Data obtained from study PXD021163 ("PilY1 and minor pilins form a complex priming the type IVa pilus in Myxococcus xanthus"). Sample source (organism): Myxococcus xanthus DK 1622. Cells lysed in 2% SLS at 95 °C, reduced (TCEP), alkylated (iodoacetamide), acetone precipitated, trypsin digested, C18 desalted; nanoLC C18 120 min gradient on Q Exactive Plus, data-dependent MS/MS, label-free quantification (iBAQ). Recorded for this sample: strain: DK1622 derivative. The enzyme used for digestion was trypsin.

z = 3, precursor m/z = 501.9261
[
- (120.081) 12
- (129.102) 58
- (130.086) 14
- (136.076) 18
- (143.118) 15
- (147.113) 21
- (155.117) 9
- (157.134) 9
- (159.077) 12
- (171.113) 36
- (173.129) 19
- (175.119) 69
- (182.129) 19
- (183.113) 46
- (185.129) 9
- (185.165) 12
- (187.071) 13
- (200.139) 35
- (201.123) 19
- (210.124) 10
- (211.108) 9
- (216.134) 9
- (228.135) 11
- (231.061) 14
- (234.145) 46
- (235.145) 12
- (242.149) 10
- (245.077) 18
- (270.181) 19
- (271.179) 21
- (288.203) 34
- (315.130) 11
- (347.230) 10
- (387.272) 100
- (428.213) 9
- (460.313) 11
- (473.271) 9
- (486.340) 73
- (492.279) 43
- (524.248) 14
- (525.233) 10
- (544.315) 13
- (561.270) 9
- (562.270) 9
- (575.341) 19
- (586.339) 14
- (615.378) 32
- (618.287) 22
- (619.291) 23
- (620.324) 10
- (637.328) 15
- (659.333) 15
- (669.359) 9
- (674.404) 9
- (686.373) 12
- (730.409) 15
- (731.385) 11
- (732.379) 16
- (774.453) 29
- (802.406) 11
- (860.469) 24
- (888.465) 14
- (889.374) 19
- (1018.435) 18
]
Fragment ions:
* 175.119 = y1
* 288.203 = y2
* 387.272 = y3
* 486.340 = y4
* 615.378 = y5
* 730.409 = y6
* 473.271 = b5
* 544.315 = b6
* 659.333 = b7
* 1018.435 = b10
* 271.179 = y2-NH3
* 228.135 = b5-H2O++
Possible peptides: {"KVSASADDDEVVLR": "very strong, 99%"}
Formula: C62H106N18O25
Monoisotopic mass: 1502.7577 Da
Matched intensity: 31%
Bond coverage: 9 of 13
From protein: Polyketide synthase type I (MXAN_4300, Q1D4E8)
Position in protein: 1010-1023
Species: Myxococcus xanthus
Precursor neutral mass: 1502.756 Da
Order not shown by the fragments: K1-S5